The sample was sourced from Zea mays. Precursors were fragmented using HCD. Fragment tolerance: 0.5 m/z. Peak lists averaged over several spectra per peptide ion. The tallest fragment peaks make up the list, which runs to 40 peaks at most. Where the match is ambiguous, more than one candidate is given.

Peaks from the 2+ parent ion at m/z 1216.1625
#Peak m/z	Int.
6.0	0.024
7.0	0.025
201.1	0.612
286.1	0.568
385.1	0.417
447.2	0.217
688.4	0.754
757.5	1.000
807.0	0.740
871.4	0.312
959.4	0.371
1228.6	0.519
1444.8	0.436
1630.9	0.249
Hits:
1. GVADLVTDTDKLSESVILEVVTK [low]
Marked peaks:
b15-H2O^2+ 757.5
y6 688.4
b16-H2O^2+ 807.0
b12 1228.6
y13 1444.8
a10 959.4
b16 1630.9